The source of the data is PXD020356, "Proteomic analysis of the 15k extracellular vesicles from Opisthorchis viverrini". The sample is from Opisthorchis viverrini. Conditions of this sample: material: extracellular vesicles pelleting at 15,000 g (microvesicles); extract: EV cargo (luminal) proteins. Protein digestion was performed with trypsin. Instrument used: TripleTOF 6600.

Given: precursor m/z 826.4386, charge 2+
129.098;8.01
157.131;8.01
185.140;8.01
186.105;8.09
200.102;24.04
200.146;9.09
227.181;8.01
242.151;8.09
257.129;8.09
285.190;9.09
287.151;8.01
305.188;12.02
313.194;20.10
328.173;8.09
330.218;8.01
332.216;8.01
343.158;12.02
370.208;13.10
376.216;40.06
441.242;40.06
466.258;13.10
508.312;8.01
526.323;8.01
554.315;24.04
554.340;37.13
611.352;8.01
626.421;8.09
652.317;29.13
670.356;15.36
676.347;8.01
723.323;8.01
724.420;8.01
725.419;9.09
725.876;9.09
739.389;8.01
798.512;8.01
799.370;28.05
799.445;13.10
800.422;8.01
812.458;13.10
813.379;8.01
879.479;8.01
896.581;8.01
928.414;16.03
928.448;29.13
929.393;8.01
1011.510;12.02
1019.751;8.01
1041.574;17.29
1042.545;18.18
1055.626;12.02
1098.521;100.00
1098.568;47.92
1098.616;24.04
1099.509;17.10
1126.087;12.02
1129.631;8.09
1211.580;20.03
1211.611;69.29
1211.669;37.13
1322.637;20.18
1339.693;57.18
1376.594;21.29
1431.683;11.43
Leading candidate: LAQQLGLEFFEASAK (very likely)
Modified residues: none; Elemental formula: C76H118N18O23; Mass error: +0.6 ppm; Explained intensity: 36%; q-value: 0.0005; Protein match: Ras family protein (T265_01677, A0A075A948); Taxon: Opisthorchis viverrini; Measured neutral mass: 1650.863 Da; Residues whose order the peaks leave open: L1-Q3, E8-E11, A12-K15
Fragment ions:
1211.611: y11+
1339.693: y12+
1098.568: y10+
376.216: y4+
441.242: b4+
554.340: b5+
928.448: y8+
1322.637: y12-NH3+
670.356: y12++
370.208: internal-QQL
285.190: a3+
725.876: y13-NH3++
157.131: a2+
611.352: b6+